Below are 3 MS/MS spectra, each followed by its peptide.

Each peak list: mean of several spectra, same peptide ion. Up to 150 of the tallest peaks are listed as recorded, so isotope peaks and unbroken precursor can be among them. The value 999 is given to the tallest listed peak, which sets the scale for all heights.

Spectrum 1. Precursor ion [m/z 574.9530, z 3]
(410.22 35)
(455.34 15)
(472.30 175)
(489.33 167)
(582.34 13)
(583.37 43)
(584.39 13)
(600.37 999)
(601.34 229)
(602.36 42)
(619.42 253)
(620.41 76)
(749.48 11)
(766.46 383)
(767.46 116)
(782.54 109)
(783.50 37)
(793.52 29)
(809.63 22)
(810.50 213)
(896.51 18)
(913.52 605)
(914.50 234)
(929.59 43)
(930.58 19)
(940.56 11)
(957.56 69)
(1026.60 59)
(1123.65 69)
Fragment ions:
b4+ 472.30
b5-NH3+ 583.37
b5-NH3+ isotope 584.39
b5+ 600.37
y5+ 619.42
y5+ isotope 620.41
y6+ 766.46
y6+ isotope 767.46
a7+ 782.54
b7-NH3+ 793.52
b7+ 810.50
y7+ 913.52
y7+ isotope 914.50
a8+ 929.59
b8+ 957.56
y8+ 1026.60
y9+ 1123.65
Interpretation: REDAQPLFFDVTER - high, 99%
PTMs: none; Backbone bonds with an ion: 6 of 13

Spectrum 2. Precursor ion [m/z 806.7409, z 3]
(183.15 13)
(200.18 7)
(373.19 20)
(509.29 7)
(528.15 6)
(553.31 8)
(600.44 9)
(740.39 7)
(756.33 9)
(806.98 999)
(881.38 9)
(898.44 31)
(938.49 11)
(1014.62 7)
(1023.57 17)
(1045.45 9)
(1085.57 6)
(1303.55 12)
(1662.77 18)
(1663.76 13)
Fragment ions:
y3+ 373.19
y7+ 756.33
b8-NH3+ 881.38
b8+ 898.44
y17++ 938.49
b18-H2O++ 1014.62
b18++ 1023.57
b9+ 1045.45
b11+ 1303.55
b14+ 1662.77
b14+ isotope 1663.76
Interpretation: REEEALAVFEEMLDAGVRPTR - fairly high, 90%
PTMs: none; Backbone bonds with an ion: 6 of 20

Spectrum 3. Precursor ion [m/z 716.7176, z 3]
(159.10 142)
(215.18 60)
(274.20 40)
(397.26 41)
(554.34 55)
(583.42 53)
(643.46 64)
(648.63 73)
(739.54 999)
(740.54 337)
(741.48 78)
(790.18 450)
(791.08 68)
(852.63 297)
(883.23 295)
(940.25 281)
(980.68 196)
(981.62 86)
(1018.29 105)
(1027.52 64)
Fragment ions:
imm W 159.10
y2+ 274.20
y7+ 739.54
y7+ isotope 740.54
y15++ 790.18
y8+ 852.63
y16++ 883.23
y17++ 940.25
y9+ 980.68
y9+ isotope 981.62
y19++ 1018.29
Interpretation: LGVNWGTMATHQLPPATVVR - fairly high, 90%
PTMs: none; Backbone bonds with an ion: 8 of 19

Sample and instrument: Sample from Zea mays. Tandem mass spectra were obtained by HCD. Expect fragment mass errors of up to 0.5 m/z.